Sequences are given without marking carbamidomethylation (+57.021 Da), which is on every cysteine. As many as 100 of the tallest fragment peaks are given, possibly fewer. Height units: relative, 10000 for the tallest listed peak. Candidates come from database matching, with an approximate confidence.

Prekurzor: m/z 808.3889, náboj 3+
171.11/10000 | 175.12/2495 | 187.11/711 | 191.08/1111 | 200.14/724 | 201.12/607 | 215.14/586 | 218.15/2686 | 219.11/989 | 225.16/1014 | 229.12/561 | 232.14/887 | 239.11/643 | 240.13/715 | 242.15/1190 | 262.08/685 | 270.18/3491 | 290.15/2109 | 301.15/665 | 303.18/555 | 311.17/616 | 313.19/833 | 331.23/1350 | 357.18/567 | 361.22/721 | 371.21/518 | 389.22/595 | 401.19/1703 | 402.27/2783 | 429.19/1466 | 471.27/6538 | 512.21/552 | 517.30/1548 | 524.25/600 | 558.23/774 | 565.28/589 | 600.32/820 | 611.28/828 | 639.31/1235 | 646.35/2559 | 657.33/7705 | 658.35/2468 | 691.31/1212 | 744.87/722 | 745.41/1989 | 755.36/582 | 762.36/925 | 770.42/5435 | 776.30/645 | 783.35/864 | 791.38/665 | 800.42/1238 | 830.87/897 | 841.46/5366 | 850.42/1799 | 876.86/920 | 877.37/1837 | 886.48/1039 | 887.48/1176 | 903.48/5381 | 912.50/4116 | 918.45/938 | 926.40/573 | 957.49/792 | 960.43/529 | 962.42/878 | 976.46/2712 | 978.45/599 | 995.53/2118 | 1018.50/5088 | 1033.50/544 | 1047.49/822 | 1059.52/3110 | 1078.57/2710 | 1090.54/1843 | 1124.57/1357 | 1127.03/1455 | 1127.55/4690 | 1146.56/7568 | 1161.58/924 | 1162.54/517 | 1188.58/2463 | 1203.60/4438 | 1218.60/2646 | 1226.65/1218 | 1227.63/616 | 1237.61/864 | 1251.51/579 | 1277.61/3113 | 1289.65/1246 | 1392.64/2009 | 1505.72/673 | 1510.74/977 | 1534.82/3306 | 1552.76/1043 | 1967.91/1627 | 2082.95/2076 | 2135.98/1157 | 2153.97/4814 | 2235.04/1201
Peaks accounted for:
- 218.15: y2 +AK
- 331.23: y3 +L
- 402.27: y4 +A
- 517.30: y5 +D
- 646.35: y6 +E
- 745.41: y7 +V
- 903.48: y9 +GT
- 1018.50: y10 +D
- 1392.64: y13 +DMQ
- 1505.72: y14 +L
- 1967.91: y18
- 2082.95: y19 +D
- 2153.97: y20 +A
- 1127.03: y21^2+ +V
- 1162.54: y22^2+ +A
- 171.11: b2 +VA
- 270.18: b3 +V
- 918.45: b9
- 1146.56: b11 +LD
- 1277.61: b12 +M
- 639.31: b12^2+
- 200.14: y2-H2O
- 201.12: y2-NH3
- 565.28: y11-NH3^2+
- 2135.98: y20-H2O
- 2235.04: y21-H2O
- 830.87: b16-H2O^2+
- 242.15: internal-AVA
- 357.18: internal-AVAD
ID: VAVADSHTHLDMQDGTVEDALAK [almost certain]
Mods: none
Formula: C101H163N29O38S
Theoretical neutral mass: 2422.1435 Da
Precursor mass error: +0.6 ppm
Matched intensity: 38%
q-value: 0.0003
Source protein: Deoxyribonuclease YcfH (ycfH, A0ABY3Z5A5)
Residues: 18-40
Protein's organism: Streptomyces rimosus
Observed mass: 2422.145 Da

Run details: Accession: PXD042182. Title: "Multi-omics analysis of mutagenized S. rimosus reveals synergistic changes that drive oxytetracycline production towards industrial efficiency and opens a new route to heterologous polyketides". Species sampled: Streptomyces rimosus subsp. rimosus. Recorded for this sample: material: cells. The proteins had been digested by trypsin. Instrument | Q Exactive HF. Fragment m/z values are singly charged equivalents where a charge could be assigned, and as recorded otherwise.